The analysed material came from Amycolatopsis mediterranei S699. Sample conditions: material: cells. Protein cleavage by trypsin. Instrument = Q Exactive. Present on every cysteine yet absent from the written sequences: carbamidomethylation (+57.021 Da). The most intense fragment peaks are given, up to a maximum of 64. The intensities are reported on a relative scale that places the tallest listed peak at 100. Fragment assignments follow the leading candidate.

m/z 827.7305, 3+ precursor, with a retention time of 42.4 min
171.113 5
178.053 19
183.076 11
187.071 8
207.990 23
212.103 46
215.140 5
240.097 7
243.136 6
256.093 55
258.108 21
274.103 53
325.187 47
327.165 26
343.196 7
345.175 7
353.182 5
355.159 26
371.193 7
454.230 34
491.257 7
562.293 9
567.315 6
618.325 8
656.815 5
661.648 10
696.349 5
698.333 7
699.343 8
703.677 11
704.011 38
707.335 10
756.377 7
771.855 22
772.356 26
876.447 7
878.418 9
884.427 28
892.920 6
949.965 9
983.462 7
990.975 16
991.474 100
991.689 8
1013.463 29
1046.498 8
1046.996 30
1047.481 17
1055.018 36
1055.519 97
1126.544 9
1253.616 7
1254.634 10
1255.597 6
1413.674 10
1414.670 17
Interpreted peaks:
187.071  b2
256.093  b3-H2O
274.103  b3
325.187  internal PNL
355.159  b4-H2O
454.230  internal PNLE
491.257  y5
562.293  y6
567.315  internal PNLEI
656.815  y14++
696.349  internal PNLEIE
698.333  y15-H2O++
699.343  y7
707.335  y15++
756.377  y8
771.855  y16++
772.356  y16++ isotope
884.427  y10
892.920  y18++
1013.463  y11
1046.498  y21-NH3++
1055.018  y21++
1126.544  y12
1255.597  y13
1413.674  y15
Possible sequences:
#1 ADSVPNLEIETGEIEGAGHASATGR (prob. 99%)
PTMs: none
Chemical formula: C102H165N31O41
Calculated monoisotopic mass: 2480.1779 Da
Error: -3.3 ppm
Matched intensity: 44%
Bond coverage: 15 of 24
Protein match: Fe-S cluster assembly protein SufD (RAM_14385, A0A9R0NVL4)
Residues: 309-333
Taxon: Amycolatopsis mediterranei
Observed mass: 2480.170 Da
Residues whose order the peaks leave open: A1-D2, P5-L7, E8-I9, G16-A17, S21-R25
Probably co-isolated: EAGLEPESAEDVSQYTRPSWTK, 3+, precursor 827.39. Ions: b3 258.108, b4 371.193, y5 618.325, y10 1253.616